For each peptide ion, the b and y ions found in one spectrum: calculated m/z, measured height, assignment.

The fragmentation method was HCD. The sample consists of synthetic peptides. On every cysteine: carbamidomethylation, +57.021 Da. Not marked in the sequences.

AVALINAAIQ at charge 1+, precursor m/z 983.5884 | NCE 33
(147.08 15) "y1"
(171.11 22) "b2"
(242.15 100) "b3"
(260.16 18) "y2"
(355.23 91) "b4"
(468.32 17) "b5"
(582.36 14) "b6"
(653.40 56) "b7"
(724.44 23) "b8"

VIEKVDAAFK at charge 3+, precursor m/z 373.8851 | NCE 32
(147.11 82) "y1"
(183.11 6) "y3++"
(213.16 9) "b2"
(294.18 78) "y2"
(365.22 28) "y3"
(389.73 20) "y7++"
(436.26 52) "y4"
(551.28 72) "y5"
(650.35 100) "y6"
(778.45 45) "y7"
(907.49 17) "y8"

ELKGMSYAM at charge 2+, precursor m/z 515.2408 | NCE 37
(150.06 100) "y1"
(221.10 25) "y2"
(243.13 3) "b2"
(371.23 2) "b3"
(428.25 3) "b4"
(559.29 4) "b5"
(646.32 10) "b6"
(787.35 2) "y7"
(809.39 6) "b7"
(880.42 2) "b8"

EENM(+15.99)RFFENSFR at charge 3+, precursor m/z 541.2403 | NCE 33
(175.12 29) "y1"
(259.09 7) "b2"
(322.19 15) "y2"
(400.19 1) "y6++"
(409.22 36) "y3"
(523.26 100) "y4"
(551.78 34) "y8++"
(625.29 18) "y9++"
(652.30 90) "y5"
(676.27 3) "b5"
(682.31 40) "y10++"
(724.30 7) "b11++"
(746.84 10) "y11++"
(799.37 34) "y6"
(823.34 3) "b6"
(946.44 8) "y7"